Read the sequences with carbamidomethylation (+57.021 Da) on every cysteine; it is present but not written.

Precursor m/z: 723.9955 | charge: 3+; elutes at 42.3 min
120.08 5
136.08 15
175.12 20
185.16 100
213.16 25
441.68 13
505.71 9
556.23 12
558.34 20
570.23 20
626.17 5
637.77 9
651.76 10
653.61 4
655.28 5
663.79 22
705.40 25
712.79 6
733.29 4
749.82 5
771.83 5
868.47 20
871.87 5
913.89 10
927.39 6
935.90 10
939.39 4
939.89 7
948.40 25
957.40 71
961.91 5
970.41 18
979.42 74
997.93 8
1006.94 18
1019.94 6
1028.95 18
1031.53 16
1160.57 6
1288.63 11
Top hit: IVSGAAETDQEYYFGQVVR and a calcium ion in place of two protons (+37.947 Da), position not fixed by the fragments
Match probability: 90%
Measured neutral mass: 2168.965 Da
Fragment matches: 185.16 [a2]; 979.42 [y17^2+]; 213.16 [b2]; 705.40 [y6]; 175.12 [y1]; 558.34 [y5]; 868.47 [y7]; 1028.95 [y18^2+]; 970.41 [y17-H2O^2+]; 1031.53 [y8]; 136.08 [imm. Y]; 1288.63 [y10]; 935.90 [y16^2+]; 712.79 [y11-NH3^2+]; 927.39 [y16-NH3^2+]; 1019.94 [y18-H2O^2+]; 1160.57 [y9]; 120.08 [imm. F]; 771.83 [y12^2+]; 871.87 [y14^2+]

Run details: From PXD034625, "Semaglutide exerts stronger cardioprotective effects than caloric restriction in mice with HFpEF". Organism(s): Mus musculus. Proteins from plasma digested with trypsin, peptides fractionated offline (Dionex Ultimate 3000), separated by Easy-nLC 1200 and measured on Orbitrap Exploris 480 or Q Exactive HF; DDA library runs, DIA for samples. Conditions of this sample: material: blood plasma. Protease used: trypsin. Frag. method: HCD.